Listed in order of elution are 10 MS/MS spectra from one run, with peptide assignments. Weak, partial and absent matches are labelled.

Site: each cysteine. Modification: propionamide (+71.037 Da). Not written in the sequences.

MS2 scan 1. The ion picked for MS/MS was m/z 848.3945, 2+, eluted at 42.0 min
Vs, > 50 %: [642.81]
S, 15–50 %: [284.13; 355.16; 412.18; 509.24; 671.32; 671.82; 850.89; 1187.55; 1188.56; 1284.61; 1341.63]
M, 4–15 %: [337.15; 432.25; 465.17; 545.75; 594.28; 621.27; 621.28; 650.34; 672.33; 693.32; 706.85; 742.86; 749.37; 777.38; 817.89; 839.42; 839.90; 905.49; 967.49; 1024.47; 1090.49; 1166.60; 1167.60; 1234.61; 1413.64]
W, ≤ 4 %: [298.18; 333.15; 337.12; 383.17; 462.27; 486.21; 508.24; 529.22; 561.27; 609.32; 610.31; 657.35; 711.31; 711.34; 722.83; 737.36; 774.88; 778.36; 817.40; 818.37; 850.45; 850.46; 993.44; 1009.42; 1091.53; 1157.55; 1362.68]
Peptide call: DPAAGPPPSEGEESTVR (high, 99%)
Modifications: none
Precursor error: -0.2 ppm
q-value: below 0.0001
Protein's organism: Homo sapiens
Observed mass: 1694.774 Da
Residues the ladder does not order: D1-A3, S9-E10, G11-E13, S14-R17
Peaks accounted for:
mz,ion
284.13,b3
337.15,b4-H2O
355.16,b4
412.18,b5
462.27,y4
508.24,int. PPPSE
509.24,b6
545.75,y10 2+
594.28,y11 2+
642.81,y12 2+
671.32,y13 2+
671.82,y13 2+ 13C
706.85,y14 2+
777.38,y7
839.90,precursor-NH3 2+
993.44,y9
1090.49,y10
1187.55,y11
1188.56,y11 13C
1284.61,y12
1341.63,y13

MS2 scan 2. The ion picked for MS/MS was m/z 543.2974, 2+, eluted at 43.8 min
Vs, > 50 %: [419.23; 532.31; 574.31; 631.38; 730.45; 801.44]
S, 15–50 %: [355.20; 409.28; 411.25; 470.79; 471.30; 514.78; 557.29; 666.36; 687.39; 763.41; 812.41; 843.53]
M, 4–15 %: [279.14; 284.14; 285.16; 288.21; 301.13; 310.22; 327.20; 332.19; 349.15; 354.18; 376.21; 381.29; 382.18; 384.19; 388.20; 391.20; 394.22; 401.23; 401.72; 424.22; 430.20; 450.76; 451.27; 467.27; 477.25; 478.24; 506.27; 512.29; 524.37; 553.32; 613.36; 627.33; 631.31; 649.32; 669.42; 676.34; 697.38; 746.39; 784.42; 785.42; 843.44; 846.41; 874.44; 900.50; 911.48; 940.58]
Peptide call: GGAVNLYHVR (high, 99%)
Modifications: none
Precursor error: +2.3 ppm
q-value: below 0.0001
Protein's organism: Homo sapiens
Observed mass: 1084.580 Da
Residues the ladder does not order: G2-A3
Peaks accounted for:
mz,ion
285.16,b4
327.20,int. VNL
382.18,b5-NH3
391.20,int. NLY
394.22,y3-NH3
401.23,y6 2+
411.25,y3
450.76,y7 2+
506.27,y9-NH3 2+
512.29,b6
514.78,y9 2+
557.29,y4-NH3
574.31,y4
687.39,y5
784.42,y6-NH3
801.44,y6
812.41,b8
900.50,y7
911.48,b9

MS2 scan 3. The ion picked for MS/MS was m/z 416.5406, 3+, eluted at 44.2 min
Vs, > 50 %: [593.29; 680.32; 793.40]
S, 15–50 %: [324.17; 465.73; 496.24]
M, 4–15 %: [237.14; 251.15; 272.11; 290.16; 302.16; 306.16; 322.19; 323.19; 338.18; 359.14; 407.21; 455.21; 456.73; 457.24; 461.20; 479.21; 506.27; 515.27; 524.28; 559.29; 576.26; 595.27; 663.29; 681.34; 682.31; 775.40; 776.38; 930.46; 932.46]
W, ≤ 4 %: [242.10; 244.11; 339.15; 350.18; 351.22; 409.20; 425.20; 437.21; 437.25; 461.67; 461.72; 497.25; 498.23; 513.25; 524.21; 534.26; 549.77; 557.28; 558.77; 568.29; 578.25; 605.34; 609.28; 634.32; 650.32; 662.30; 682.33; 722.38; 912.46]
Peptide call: MSVHLSPCFR (high, 99%)
Modifications: only the fixed ones
Precursor error: +3.9 ppm
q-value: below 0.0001
Protein's organism: Homo sapiens
Observed mass: 1246.600 Da
Residues the ladder does not order: M1-S2, F9-R10
Peaks accounted for:
mz,ion
237.14,int. VH
244.11,int. PC-CO
272.11,int. PC
306.16,int. SVH-H2O
322.19,y2
324.17,int. SVH
338.18,int. HLS
359.14,int. SPC
437.25,int. SVHL
455.21,b4
456.73,y7-H2O 2+
465.73,y7 2+
479.21,y3-NH3
496.24,y3
506.27,y8-H2O 2+
515.27,y8 2+
549.77,y9-H2O 2+
568.29,b5
576.26,y4-NH3
593.29,y4
662.30,y5-H2O
663.29,y5-NH3
680.32,y5
775.40,y6-H2O
776.38,y6-NH3
793.40,y6
912.46,y7-H2O
930.46,y7

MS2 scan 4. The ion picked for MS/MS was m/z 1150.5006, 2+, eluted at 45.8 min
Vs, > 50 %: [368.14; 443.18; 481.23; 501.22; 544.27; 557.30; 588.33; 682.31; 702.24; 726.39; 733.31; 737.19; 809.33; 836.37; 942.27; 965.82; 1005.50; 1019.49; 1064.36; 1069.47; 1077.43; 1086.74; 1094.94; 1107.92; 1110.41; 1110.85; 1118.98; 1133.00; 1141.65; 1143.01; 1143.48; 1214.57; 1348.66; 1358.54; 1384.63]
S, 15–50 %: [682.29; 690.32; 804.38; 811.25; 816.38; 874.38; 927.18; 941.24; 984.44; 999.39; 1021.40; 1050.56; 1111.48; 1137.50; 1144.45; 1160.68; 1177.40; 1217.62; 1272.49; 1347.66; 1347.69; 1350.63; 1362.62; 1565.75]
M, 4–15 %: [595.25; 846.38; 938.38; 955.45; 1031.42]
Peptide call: IAELEEEQSQGSTTN[+0.9840]SDWM[+15.9949]K (very low, 35%); else IAELEEEQSQ[+0.9840]GSTTNSDWM[+15.9949]K (very low, 10%); else something unlisted (low, 55%)
Observed mass: 2298.987 Da
Peaks accounted for for the first candidate:
mz,ion
595.25,y4
682.29,y5
999.39,y8
1143.48,y10
1214.57,b11
1358.54,y12
1384.63,b13-H2O

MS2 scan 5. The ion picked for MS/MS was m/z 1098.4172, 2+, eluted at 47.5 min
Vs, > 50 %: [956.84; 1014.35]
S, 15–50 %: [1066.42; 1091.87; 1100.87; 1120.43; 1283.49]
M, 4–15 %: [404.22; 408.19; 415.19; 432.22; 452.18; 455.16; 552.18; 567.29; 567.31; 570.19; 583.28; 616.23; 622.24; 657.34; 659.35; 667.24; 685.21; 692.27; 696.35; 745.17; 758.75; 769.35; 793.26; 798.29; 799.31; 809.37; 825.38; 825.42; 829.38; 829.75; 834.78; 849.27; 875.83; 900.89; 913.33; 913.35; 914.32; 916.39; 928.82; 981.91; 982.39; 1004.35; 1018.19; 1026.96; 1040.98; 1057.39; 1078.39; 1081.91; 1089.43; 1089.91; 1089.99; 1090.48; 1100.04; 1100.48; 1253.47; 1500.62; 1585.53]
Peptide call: SM[+15.9949]GYDDLDYGMM[+31.9898]SDYGTAR (low, 50%); else SM[+15.9949]GYDDLDYGM[+31.9898]MSDYGTAR (low, 40%)
Protein's organism: Homo sapiens
Observed mass: 2194.820 Da
Peaks accounted for for the first candidate:
mz,ion
404.22,y4
455.16,b4
552.18,b5-H2O
567.29,y5
570.19,b5
685.21,b6
769.35,y7
798.29,b7
913.33,b8
1089.43,precursor-H2O 2+
1089.91,precursor-NH3 2+
1120.43,y10
1283.49,y11

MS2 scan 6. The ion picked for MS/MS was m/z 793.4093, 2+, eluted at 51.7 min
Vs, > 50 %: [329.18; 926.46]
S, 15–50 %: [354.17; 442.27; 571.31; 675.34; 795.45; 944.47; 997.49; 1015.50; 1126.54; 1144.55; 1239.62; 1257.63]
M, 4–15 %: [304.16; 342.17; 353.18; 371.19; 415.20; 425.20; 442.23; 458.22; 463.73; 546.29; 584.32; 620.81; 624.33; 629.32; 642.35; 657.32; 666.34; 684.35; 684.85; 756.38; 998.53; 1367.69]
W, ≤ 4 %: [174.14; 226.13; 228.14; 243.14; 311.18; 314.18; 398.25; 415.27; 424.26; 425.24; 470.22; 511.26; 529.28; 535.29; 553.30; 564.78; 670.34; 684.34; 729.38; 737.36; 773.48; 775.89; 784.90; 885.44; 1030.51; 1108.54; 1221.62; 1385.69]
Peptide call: no peptide assigned
Observed mass: 1584.804 Da

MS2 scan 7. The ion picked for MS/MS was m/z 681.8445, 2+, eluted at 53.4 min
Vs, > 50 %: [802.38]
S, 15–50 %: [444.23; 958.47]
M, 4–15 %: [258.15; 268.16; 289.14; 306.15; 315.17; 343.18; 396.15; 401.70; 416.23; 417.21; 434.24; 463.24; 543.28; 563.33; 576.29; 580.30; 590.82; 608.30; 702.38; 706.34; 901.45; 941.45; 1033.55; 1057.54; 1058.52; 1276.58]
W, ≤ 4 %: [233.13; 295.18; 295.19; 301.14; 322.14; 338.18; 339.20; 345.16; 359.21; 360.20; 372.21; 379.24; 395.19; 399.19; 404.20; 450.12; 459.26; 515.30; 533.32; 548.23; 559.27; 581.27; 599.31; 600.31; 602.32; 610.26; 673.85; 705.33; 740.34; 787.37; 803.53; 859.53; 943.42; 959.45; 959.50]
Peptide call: FGTVGVPEHTYR (high, 99%)
Modifications: none
Precursor error: +1.2 ppm
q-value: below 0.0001
Protein's organism: Homo sapiens
Observed mass: 1361.674 Da
Residues the ladder does not order: G2-T3, H9-T10, Y11-R12
Peaks accounted for:
mz,ion
306.15,b3
315.17,int. GTVG
338.18,y2
401.70,y6 2+
444.23,b5-H2O
576.29,y4
599.31,y11-H2O 2+
608.30,y11 2+
705.33,y5
802.38,y6
901.45,y7
941.45,y8-NH3
958.47,y8
1057.54,y9

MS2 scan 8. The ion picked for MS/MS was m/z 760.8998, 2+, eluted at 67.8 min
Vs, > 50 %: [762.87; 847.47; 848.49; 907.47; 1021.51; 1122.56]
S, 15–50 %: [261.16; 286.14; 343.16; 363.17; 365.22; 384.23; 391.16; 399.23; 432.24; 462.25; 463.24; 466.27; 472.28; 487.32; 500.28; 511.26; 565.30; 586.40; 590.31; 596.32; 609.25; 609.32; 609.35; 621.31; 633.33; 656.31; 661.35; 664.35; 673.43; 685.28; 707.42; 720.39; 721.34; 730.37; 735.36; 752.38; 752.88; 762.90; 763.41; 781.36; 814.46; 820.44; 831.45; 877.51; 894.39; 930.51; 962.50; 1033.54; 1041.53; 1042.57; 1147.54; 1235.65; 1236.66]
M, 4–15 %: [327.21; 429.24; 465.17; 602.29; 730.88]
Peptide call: DGLLTCCSVLINK (high, 99%)
Modifications: only the fixed ones
Precursor error: +7.4 ppm
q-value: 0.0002
Protein's organism: Homo sapiens
Observed mass: 1519.785 Da
Residues the ladder does not order: D1-L3, N12-K13
Peaks accounted for:
mz,ion
261.16,y2
286.14,b3
487.32,y4
511.26,y8 2+
586.40,y5
609.32,y10-H2O 2+
656.31,b6-H2O
673.43,y6
752.38,precursor-NH3 2+
752.88,precursor-NH3 2+ 13C
847.47,y7
1021.51,y8
1122.56,y9
1147.54,b10
1235.65,y10

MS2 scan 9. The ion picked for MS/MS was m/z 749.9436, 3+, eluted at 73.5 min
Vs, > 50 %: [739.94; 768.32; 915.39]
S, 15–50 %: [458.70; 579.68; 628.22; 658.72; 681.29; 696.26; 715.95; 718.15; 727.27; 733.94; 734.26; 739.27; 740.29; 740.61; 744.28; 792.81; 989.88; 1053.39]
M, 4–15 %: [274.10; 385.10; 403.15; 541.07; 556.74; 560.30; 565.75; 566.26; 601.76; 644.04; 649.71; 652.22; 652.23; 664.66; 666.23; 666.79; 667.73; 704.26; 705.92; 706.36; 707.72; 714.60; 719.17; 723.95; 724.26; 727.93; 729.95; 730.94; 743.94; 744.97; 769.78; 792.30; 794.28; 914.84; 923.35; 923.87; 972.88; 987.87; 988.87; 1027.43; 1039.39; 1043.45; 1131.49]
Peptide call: SGEEDFESLASQFSDCSSAK with an iron(III) ion in place of three protons (+52.911 Da) (unlocalised) (low, 40%); else something unlisted (low, 60%)
Observed mass: 2246.809 Da
Peaks accounted for:
mz,ion
274.10,b3
403.15,b4
556.74,y10-H2O 2+
566.26,y5
681.29,y6
743.94,precursor-H2O 3+
744.28,precursor-NH3 3+
768.32,y7
792.30,y14 2+
792.81,y14 2+ 13C
915.39,y8
923.35,y16 2+
987.87,y17 2+
1043.45,y9

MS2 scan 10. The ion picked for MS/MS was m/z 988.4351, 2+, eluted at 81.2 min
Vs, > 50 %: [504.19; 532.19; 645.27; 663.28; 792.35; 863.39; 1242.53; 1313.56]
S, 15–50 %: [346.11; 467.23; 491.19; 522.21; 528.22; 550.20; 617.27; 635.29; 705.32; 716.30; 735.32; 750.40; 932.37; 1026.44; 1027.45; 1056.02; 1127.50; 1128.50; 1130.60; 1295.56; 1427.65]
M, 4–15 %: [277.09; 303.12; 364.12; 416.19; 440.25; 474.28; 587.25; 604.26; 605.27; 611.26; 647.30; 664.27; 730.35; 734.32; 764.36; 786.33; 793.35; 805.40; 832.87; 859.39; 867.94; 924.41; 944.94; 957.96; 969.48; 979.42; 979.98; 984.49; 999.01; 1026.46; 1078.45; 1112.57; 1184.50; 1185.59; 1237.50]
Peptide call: EM[+15.9949]SWIADTYASTIGHYD (high, 98%)
Modifications: oxidation on M2
Precursor error: +12.7 ppm
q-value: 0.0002
Observed mass: 1974.856 Da
Residues the ladder does not order: E1-S3, T12-I13, G14-D17
Peaks accounted for:
mz,ion
346.11,b3-H2O
364.12,b3
491.19,y4
522.21,a4
532.19,b4-H2O
550.20,b4
635.29,a5
645.27,b5-H2O
663.28,b5
705.32,y6
716.30,b6-H2O
734.32,b6
792.35,y7
863.39,y8
932.37,b8-H2O
979.42,precursor-H2O 2+
1026.46,y9
1127.50,y10
1128.50,y10 13C
1184.50,b10
1242.53,y11
1295.56,y12-H2O
1313.56,y12

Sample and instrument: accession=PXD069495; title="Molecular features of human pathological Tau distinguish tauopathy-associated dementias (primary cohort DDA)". Biological source: Homo sapiens. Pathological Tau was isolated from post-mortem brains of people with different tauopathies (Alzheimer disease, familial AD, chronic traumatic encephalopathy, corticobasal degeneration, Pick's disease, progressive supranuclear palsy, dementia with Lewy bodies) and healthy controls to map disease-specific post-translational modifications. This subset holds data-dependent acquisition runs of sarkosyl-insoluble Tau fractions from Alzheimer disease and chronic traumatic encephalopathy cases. The sample: material: cerebral cortex; clinical group: chronic traumatic encephalopathy; extract: sarkosyl-insoluble fraction. Protease: trypsin. The spectra were recorded on timsTOF Pro.